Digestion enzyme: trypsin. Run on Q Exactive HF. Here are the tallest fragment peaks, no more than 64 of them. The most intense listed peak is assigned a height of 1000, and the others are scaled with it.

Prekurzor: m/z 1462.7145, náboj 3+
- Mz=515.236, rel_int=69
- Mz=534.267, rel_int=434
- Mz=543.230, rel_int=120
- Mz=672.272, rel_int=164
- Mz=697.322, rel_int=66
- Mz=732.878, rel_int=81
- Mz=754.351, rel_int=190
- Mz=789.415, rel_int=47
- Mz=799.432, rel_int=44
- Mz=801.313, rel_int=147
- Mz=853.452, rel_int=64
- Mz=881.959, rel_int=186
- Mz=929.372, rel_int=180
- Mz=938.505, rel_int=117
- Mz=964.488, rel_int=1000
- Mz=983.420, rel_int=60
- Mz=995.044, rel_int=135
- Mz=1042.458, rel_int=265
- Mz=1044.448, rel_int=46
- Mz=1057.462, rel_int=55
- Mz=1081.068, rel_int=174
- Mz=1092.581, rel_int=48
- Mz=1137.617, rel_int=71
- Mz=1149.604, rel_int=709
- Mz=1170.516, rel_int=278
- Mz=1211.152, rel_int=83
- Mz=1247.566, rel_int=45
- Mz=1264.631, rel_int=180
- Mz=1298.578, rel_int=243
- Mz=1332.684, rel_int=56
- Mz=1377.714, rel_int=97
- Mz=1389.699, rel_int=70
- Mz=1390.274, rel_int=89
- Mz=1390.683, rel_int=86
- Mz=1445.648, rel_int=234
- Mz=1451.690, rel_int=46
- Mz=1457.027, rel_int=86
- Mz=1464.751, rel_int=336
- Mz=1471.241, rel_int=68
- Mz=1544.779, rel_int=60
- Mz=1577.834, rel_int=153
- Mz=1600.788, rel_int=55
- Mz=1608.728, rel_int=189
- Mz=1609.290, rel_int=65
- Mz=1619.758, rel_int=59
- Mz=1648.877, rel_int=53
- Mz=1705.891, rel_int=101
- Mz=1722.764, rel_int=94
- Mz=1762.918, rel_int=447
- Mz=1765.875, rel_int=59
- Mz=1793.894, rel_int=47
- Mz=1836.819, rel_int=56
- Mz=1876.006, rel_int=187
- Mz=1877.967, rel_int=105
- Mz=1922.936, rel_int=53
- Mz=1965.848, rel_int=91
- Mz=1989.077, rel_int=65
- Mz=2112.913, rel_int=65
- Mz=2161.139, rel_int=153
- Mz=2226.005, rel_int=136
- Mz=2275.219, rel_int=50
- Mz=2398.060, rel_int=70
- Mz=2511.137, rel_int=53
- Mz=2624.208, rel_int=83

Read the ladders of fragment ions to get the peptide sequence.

The neutral mass of the precursor (m/z 1462.7145, 3+) is 4385.122 Da.

Reading the y ions from the C-terminus, with water plus a proton (19.018) as the start:
y? 534.267: +515.249 = a stretch of undetermined residues
y? 697.322: +163.055 = Y
y? 754.351: +57.029 = G
y? 964.488: +210.137 = a gap that could be L/I + P
y? 1092.581: +128.093 = K
y? 1149.604: +57.023 = G
y? 1264.631: +115.027 = D
y? 1377.714: +113.083 = L/I
y? 1464.751: +87.037 = S
y? 1577.834: +113.083 = L/I
y? 1648.877: +71.043 = A
y? 1705.891: +57.014 = G
y? 1762.918: +57.027 = G
y? 1876.006: +113.088 = L/I
y? 1989.077: +113.071 = L/I
y? 2161.139: +172.062 = a gap that could be D + G
Between the last y ion and the whole peptide (MH+): 2224.99 = a stretch of undetermined residues

The b ladder begins at 1.007 (a proton) and is read from the N-terminus:
b? 543.230: +542.223 = a stretch of undetermined residues
b? 672.272: +129.042 = E
b? 801.313: +129.041 = E
b? 929.372: +128.059 = Q
b? 1042.458: +113.086 = L/I
b? 1170.516: +128.058 = Q
b? 1298.578: +128.062 = Q
b? 1445.648: +147.070 = F
b? 1608.728: +163.080 = Y
b? 1722.764: +114.036 = N
b? 1836.819: +114.055 = N
b? 1965.848: +129.029 = E
b? 2112.913: +147.065 = F
b? 2226.005: +113.092 = L/I
b? 2398.060: +172.055 = a gap that could be D + G
b? 2511.137: +113.077 = L/I
b? 2624.208: +113.071 = L/I

The steps fix [542.223 Da]EEQLQQFYNNEFL[172.055 Da]LLGGALSLDGK[210.137 Da]GY[515.249 Da], where a mass stands for residues that they leave open. L stands for leucine or isoleucine, which have the same mass.

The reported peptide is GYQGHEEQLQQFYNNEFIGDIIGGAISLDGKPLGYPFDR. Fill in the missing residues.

542.223 Da is GYQGH, whose residues add up to 542.224.
172.055 Da is GD, whose residues add up to 172.048.
210.137 Da is PL, whose residues add up to 210.137.
515.249 Da is PFDR, whose residues add up to 515.249.
Total: 4385.103 Da calculated, 4385.122 Da from the precursor.

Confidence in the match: 99%
Fragment assignments:
m/z 964.488: y8
m/z 1149.604: y10
m/z 1762.918: y17
m/z 534.267: y4
m/z 1464.751: y13
m/z 1170.516: b10
m/z 1042.458: b9
m/z 1298.578: b11
m/z 1445.648: b12
m/z 754.351: y6
m/z 1608.728: b13
m/z 1876.006: y18
m/z 881.959: y17²⁺
m/z 929.372: b8
m/z 1264.631: y11
m/z 1081.068: y21²⁺
m/z 672.272: b6
m/z 2161.139: y21
m/z 1577.834: y14
m/z 801.313: b7
m/z 2226.005: b18
m/z 995.044: y19²⁺
m/z 543.230: b5
m/z 938.505: y18²⁺
m/z 1705.891: y16
m/z 1377.714: y12
m/z 1722.764: b14
m/z 1965.848: b16
m/z 1457.027: precursor-NH3³⁺
m/z 2624.208: b22
m/z 1211.152: y23²⁺
m/z 732.878: y13²⁺
m/z 1137.617: y22²⁺
m/z 1389.699: y26²⁺
m/z 2398.060: b20
m/z 515.236: a5
m/z 1471.241: y27²⁺
m/z 697.322: y5
m/z 2112.913: b17
m/z 1989.077: y19
m/z 853.452: y16²⁺
m/z 1544.779: y28²⁺
m/z 983.420: b16²⁺
m/z 1332.684: y25²⁺
m/z 1836.819: b15
m/z 1648.877: y15
m/z 2511.137: b21
m/z 1092.581: y9
m/z 789.415: y14²⁺
m/z 1247.566: b21-NH3²⁺